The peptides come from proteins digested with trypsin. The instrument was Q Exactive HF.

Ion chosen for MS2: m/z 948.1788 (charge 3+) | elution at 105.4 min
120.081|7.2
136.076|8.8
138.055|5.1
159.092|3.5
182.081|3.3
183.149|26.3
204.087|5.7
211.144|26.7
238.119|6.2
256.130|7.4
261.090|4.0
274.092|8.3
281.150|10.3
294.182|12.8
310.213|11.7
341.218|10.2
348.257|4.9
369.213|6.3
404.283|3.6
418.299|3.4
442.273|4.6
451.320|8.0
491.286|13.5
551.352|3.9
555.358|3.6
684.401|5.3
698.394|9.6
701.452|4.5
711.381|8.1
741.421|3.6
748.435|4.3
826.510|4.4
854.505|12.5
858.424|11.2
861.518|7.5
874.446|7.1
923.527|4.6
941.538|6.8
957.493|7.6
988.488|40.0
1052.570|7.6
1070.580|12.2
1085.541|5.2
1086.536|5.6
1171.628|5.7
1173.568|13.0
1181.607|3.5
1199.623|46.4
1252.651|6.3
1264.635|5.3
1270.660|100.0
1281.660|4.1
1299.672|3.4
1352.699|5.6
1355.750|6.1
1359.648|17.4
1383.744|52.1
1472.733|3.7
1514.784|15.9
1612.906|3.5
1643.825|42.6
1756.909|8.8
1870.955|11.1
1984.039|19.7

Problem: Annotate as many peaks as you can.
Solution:
m/z 182.08: y1+ +Y
m/z 281.15: y2+ +V
m/z 491.29: y4+ +PI
m/z 442.27: b1+ +(tmtpro)-H
m/z 555.36: b2+ +L
m/z 684.40: b3+ +E
m/z 741.42: b4+ +G
m/z 854.51: b5+ +L
m/z 941.54: b6+ +S
m/z 1070.58: b7+ +E
m/z 1199.62: b8+ +E
m/z 1270.66: b9+ +A
m/z 1383.74: b10+ +I
m/z 1514.78: b11+ +M
m/z 1643.83: b12+ +E
m/z 1756.91: b13+ +L
m/z 1870.96: b14+ +N
m/z 1984.04: b15+ +L
m/z 923.53: b6-H2O+
m/z 1052.57: b7-H2O+
m/z 1181.61: b8-H2O+
m/z 1252.65: b9-H2O+
m/z 826.51: a5+
m/z 1171.63: a8+
m/z 1355.75: a10+
m/z 183.15: int LP-CO
m/z 211.14: int LP
m/z 238.12: int PTG-H2O
m/z 256.13: int PTG
m/z 261.09: int ME
m/z 310.21: int PIV
m/z 341.22: int LNL
m/z 369.21: int LPTG
m/z 136.08: imm. Y

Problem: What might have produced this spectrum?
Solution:
  (tmtpro)-HLEGLSEEAIMELNLPTGIPIVY	0.99